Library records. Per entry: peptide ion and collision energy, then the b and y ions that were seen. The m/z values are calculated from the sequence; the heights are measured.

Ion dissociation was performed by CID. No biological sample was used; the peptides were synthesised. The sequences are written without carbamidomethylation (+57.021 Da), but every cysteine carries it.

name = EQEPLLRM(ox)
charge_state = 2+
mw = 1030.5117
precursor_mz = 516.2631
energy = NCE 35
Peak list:
• {166.053, 5} y1
• {258.108, 10} b2
• {322.154, 96} y2
• {323.191, 36} y5++
• {387.151, 5} b3
• {387.713, 7} y6++
• {435.238, 39} y3
• {484.204, 3} b4
• {548.323, 5} y4
• {597.288, 1} b5
• {645.375, 100} y5
• {710.372, 3} b6
• {774.418, 15} y6
• {866.473, 4} b7

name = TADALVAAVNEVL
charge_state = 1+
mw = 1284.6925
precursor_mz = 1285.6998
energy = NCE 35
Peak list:
• {571.309, 2} b6
• {642.346, 3} b7
• {713.383, 12} b8
• {715.398, 3} y7
• {812.451, 23} b9
• {814.467, 3} y8
• {926.494, 5} b10
• {927.551, 1} y9
• {1055.537, 73} b11
• {1154.605, 100} b12

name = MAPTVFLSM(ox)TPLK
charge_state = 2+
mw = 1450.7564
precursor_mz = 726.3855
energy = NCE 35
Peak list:
• {357.250, 9} y3
• {401.185, 1} b4
• {458.297, 13} y4
• {500.254, 7} b5
• {526.296, 1} y9++
• {605.333, 8} y5
• {625.347, 100} y11++
• {647.322, 7} b6
• {660.865, 5} y12++
• {692.365, 19} y6
• {760.406, 6} b7
• {805.449, 10} y7
• {847.438, 5} b8
• {952.517, 27} y8
• {994.474, 14} b9
• {1051.586, 3} y9
• {1095.521, 8} b10
• {1152.633, 2} y10
• {1249.686, 3} y11
• {1305.658, 3} b12